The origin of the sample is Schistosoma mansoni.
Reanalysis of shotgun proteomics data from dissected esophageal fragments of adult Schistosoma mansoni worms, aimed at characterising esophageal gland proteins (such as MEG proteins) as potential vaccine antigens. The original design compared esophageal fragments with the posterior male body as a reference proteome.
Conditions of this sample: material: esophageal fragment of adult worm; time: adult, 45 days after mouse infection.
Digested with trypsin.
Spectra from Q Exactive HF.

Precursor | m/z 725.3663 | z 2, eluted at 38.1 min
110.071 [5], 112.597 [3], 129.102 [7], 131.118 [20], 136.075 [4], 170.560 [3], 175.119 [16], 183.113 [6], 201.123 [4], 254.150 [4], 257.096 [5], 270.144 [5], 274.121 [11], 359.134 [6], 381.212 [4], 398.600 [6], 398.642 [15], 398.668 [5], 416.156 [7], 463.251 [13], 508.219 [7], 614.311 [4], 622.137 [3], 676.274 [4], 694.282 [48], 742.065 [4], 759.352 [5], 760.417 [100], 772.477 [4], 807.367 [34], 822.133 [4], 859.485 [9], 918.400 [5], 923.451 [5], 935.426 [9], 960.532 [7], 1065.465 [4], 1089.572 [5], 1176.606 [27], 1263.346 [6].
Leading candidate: LC(+57.02)SETVPSITSQK (0.99)
Formula: C60H104N16O23S
Mass error: -0.0 ppm
Share of listed intensity explained: 41%
Bonds covered: 6 of 12
Order not shown by the fragments: L1-C2, P7-I9, T10-K13
Peak annotations: 463.251 -> y4; 760.417 -> y7; 859.485 -> y8; 960.532 -> y9; 1089.572 -> y10; 1176.606 -> y11; 274.121 -> b2; 129.102 -> y1-H2O; 614.311 -> PSITSQ internal
Looks chimeric with: LSANEQLGESMDR [z=2] - 175.119 -> y1; 201.123 -> b2; 508.219 -> y4; 694.282 -> y6; 807.367 -> y7; 935.426 -> y8